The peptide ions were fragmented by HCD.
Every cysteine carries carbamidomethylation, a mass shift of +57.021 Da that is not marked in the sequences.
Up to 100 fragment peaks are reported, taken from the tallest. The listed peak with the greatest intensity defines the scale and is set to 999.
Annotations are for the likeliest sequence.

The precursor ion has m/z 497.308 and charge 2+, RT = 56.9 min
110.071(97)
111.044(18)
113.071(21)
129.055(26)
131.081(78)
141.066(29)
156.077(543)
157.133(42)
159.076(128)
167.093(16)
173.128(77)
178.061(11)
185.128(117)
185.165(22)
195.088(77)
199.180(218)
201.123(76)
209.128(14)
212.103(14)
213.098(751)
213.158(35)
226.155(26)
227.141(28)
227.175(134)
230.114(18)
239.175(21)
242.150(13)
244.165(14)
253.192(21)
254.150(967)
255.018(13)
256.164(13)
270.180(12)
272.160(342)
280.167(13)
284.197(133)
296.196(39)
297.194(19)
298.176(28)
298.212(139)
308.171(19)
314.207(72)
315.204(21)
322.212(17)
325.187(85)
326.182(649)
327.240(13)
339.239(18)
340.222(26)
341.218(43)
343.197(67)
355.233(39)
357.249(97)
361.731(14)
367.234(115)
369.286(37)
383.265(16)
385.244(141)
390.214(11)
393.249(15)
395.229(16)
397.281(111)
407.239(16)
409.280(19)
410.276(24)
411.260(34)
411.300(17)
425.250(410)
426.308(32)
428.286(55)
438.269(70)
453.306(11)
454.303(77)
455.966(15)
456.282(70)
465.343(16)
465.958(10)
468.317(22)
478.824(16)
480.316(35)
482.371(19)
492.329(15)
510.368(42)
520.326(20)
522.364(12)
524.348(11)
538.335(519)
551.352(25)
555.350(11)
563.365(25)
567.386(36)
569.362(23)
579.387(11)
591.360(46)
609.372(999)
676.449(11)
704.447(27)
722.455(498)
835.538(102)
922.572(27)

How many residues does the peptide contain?
It contains 10 residues.

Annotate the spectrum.
| m/z | ion |
|---|---|
| 156.077 | y(1) |
| 213.098 | y(2) |
| 326.182 | y(3) |
| 425.250 | y(4) |
| 538.335 | y(5) |
| 609.372 | y(6) |
| 722.455 | y(7) |
| 361.731 | y(7)(2+) |
| 835.538 | y(8) |
| 922.572 | y(9) |
| 159.076 | b(2) |
| 272.160 | b(3) |
| 385.244 | b(4) |
| 456.282 | b(5) |
| 569.362 | b(6) |
| 195.088 | y(2)-H2O |
| 308.171 | y(3)-H2O |
| 407.239 | y(4)-H2O |
| 141.066 | b(2)-H2O |
| 254.150 | b(3)-H2O |
| 367.234 | b(4)-H2O |
| 438.269 | b(5)-H2O |
| 551.352 | b(6)-H2O |
| 131.081 | a(2) |
| 244.165 | a(3) |
| 357.249 | a(4) |
| 428.286 | a(5) |
| 157.133 | internal LA-CO |
| 173.128 | internal SL-CO |
| 185.128 | internal LA |
| 185.165 | internal LV-CO |
| 199.180 | internal LL-CO |
| 201.123 | internal SL |
| 213.158 | internal LV |
| 227.175 | internal LL |
| 270.180 | internal VLG |
| 284.197 | internal ALV |
| 296.196 | internal SLL-H2O |
| 298.212 | internal LLA |
| 314.207 | internal SLL |
| 383.265 | internal LVLG |
| 397.281 | internal LALV |
| 110.071 | imm. H |

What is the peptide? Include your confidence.
ASLLALVLGH
Match probability: 0.99